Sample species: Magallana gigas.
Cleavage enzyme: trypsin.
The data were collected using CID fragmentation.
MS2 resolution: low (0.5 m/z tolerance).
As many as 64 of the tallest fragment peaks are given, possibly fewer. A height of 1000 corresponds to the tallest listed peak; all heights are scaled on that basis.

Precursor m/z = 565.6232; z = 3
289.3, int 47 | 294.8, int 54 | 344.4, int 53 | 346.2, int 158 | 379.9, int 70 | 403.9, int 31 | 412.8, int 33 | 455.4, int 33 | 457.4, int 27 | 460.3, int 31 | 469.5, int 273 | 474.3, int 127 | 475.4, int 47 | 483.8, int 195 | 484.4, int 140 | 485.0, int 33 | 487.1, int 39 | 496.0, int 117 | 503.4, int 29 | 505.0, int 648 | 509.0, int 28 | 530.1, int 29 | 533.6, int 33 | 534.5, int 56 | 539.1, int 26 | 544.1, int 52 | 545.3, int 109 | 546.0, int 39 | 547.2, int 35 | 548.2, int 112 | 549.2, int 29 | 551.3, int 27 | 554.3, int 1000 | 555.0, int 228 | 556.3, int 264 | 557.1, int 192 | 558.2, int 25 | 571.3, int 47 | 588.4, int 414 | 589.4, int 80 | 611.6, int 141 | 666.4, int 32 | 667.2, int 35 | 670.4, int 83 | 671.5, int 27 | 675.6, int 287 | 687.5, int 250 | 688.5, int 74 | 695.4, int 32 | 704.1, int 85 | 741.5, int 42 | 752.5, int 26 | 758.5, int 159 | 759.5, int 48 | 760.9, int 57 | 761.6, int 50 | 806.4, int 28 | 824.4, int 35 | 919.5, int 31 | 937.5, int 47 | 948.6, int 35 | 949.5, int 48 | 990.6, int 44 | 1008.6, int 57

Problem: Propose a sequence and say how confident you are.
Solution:
* EGRPPTDALAVNQGNR (almost certain)

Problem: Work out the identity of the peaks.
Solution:
289.3  y2
346.2  y3
412.8  b8 2+
469.5  b9 2+
474.3  y4
475.4  y4 iso1
496.0  b10-H2O 2+
505.0  b10 2+
554.3  b11 2+
588.4  y5
589.4  y5 iso1
611.6  b12 2+
670.4  y6-NH3
671.5  y6-NH3 iso1
675.6  b13 2+
687.5  y6
688.5  y6 iso1
704.1  b14 2+
758.5  y7
759.5  y7 iso1
806.4  b8-H2O
824.4  b8
919.5  b9-H2O
937.5  b9
990.6  b10-H2O
1008.6  b10

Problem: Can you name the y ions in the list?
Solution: y2, y3, y4, y5, y6 and y7.